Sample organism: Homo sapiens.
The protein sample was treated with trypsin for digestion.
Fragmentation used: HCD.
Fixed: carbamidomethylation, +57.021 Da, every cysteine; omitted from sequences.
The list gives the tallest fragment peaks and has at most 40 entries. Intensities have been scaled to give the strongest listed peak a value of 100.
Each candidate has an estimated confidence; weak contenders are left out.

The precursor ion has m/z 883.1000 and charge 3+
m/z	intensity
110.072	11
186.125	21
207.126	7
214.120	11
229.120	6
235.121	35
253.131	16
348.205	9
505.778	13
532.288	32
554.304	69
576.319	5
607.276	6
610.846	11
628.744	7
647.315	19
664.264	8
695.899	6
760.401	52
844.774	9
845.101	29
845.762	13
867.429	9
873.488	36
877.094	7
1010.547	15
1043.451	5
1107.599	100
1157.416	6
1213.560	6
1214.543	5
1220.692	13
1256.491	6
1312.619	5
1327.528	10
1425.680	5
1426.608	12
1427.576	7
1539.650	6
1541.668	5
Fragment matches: 1107.599 is y11 | 554.304 is y11^2 | 760.401 is y8 | 873.488 is y9 | 235.121 is internal-PH | 532.288 is y6 | 647.315 is y7 | 1010.547 is y10 | 505.778 is y10^2 | 1220.692 is y12 | 610.846 is y12^2 | 110.072 is immonium H | 348.205 is internal-LPH | 207.126 is internal-PH-CO | 695.899 is y14^2 | 229.120 is internal-LD | 576.319 is internal-PHILD
Candidate sequences:
1) TCEEHQ(deam)LCVVAVLPHILDTGAAGR	about even
2) TCEEHQLCVVAVLPHILDTGAAGR picked at isotope +1	less likely
Deamidation and a 13C precursor both add about 1 Da.
Taxon: Homo sapiens
Observed mass: 2646.278 Da